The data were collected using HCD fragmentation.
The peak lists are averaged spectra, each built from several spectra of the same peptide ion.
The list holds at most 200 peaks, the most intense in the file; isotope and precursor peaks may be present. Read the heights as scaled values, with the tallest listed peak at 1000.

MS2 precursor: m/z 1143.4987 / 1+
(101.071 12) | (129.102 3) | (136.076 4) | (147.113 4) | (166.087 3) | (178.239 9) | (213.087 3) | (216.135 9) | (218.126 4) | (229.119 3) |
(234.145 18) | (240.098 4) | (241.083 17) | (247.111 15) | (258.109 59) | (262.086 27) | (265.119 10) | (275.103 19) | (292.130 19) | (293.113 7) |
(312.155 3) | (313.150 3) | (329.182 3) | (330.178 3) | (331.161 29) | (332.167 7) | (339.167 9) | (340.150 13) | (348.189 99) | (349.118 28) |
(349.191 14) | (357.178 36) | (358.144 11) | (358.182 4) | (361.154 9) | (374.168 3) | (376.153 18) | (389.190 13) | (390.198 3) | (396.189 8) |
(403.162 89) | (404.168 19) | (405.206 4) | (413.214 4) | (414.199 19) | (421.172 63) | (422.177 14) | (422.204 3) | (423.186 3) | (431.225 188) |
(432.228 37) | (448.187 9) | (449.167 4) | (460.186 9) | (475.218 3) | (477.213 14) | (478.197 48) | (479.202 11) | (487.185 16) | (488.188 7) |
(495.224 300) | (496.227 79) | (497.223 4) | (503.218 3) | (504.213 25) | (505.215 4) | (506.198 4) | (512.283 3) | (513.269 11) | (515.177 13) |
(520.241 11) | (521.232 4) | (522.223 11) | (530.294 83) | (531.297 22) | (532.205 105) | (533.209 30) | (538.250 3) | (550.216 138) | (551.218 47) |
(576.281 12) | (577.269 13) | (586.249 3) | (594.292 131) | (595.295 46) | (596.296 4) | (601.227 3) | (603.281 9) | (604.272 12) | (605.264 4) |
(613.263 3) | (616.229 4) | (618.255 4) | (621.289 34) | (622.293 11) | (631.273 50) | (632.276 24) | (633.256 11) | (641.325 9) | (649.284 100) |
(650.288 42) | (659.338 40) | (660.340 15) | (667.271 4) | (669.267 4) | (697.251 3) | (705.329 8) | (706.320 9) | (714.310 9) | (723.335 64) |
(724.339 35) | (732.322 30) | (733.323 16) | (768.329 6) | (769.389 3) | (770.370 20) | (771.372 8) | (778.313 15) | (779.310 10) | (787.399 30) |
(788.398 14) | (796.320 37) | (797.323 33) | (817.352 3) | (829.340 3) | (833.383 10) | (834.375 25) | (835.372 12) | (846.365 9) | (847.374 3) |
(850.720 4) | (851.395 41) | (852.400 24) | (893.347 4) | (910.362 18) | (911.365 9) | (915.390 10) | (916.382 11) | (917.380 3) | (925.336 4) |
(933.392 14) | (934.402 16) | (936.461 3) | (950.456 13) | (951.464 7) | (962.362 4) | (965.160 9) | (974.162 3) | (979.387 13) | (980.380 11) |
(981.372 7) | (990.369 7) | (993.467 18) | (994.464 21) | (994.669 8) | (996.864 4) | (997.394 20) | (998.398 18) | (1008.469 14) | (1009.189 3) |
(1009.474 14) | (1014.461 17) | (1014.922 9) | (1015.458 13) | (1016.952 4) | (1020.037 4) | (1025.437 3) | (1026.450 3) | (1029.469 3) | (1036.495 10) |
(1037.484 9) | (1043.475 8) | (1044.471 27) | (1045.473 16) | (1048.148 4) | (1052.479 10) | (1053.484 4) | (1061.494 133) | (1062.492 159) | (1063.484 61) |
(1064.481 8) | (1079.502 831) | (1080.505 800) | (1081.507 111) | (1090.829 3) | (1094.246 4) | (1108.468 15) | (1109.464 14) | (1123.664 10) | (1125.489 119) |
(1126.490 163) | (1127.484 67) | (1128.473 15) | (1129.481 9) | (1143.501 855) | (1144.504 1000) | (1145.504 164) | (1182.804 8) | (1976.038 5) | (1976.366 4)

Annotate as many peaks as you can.
147.11 → y1+
234.15 → y2+
348.19 → y3+
495.22 → y4+
594.29 → y5+
723.34 → y6+
851.40 → y7+
1014.46 → y8+
293.11 → b2+
421.17 → b3+
550.22 → b4+
649.28 → b5+
796.32 → b6+
910.36 → b7+
997.39 → b8+
129.10 → y1-H2O+
216.14 → y2-H2O+
330.18 → y3-H2O+
431.23 → y4-CH4SO+
477.21 → y4-H2O+
478.20 → y4-NH3+
530.29 → y5-CH4SO+
576.28 → y5-H2O+
577.27 → y5-NH3+
659.34 → y6-CH4SO+
705.33 → y6-H2O+
787.40 → y7-CH4SO+
833.38 → y7-H2O+
834.38 → y7-NH3+
950.46 → y8-CH4SO+
532.21 → b4-H2O+
631.27 → b5-H2O+
732.32 → b6-CH4SO+
778.31 → b6-H2O+
846.37 → b7-CH4SO+
933.39 → b8-CH4SO+
979.39 → b8-H2O+
265.12 → a2+
522.22 → a4+
621.29 → a5+
768.33 → a6+
1079.50 → parent-CH4SO+
1125.49 → parent-H2O+
1143.50 → parent+
229.12 → int EV
240.10 → int QE-H2O
247.11 → int VM(ox)
258.11 → int QE
262.09 → int M(ox)N
292.13 → int YQ
339.17 → int QEV-H2O
349.12 → int M(ox)NS
357.18 → int QEV
358.14 → int EVM(ox)-H2O
361.15 → int VM(ox)N
376.15 → int EVM(ox)
448.19 → int VM(ox)NS
504.21 → int QEVM(ox)
520.24 → int YQEV
101.07 → Imm-Q
136.08 → Imm-Y
349.19 → y3+ isotope
358.18 → int QEV isotope
422.18 → b3+ isotope
423.19 → b3+ 2nd isotope
432.23 → y4-CH4SO+ isotope
479.20 → y4-NH3+ isotope
496.23 → y4+ isotope
497.22 → y4+ 2nd isotope
505.22 → int QEVM(ox) isotope
531.30 → y5-CH4SO+ isotope
533.21 → b4-H2O+ isotope
551.22 → b4+ isotope
595.30 → y5+ isotope
596.30 → y5+ 2nd isotope
622.29 → a5+ isotope
632.28 → b5-H2O+ isotope
650.29 → b5+ isotope
660.34 → y6-CH4SO+ isotope
724.34 → y6+ isotope
733.32 → b6-CH4SO+ isotope
779.31 → b6-H2O+ isotope
788.40 → y7-CH4SO+ isotope
797.32 → b6+ isotope
835.37 → y7-NH3+ isotope
847.37 → b7-CH4SO+ isotope
852.40 → y7+ isotope
911.37 → b7+ isotope
951.46 → y8-CH4SO+ isotope
980.38 → b8-H2O+ isotope
981.37 → b8-H2O+ 2nd isotope
998.40 → b8+ isotope
1015.46 → y8+ isotope
1080.51 → parent-CH4SO+ isotope
1081.51 → parent-CH4SO+ 2nd isotope
1126.49 → parent-H2O+ isotope
1127.48 → parent-H2O+ 2nd isotope
1128.47 → parent-H2O+ 3rd isotope
1144.50 → parent+ isotope
1145.50 → parent+ 2nd isotope

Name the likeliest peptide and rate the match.
* EYQEVM(ox)NSK: 0.99

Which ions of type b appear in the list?
b2, b3, b4, b5, b6, b7 and b8.

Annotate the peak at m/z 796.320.
m/z 796.320 corresponds to b6+, i.e. the first 6 residues (EYQEVM), charge 1+.

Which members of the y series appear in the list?
y1, y2, y3, y4, y5, y6, y7 and y8.

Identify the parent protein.
Keratin, type II cuticular Hb2 (KRT82, Q9NSB4), residues 402 to 410 (shared; other genes: 5).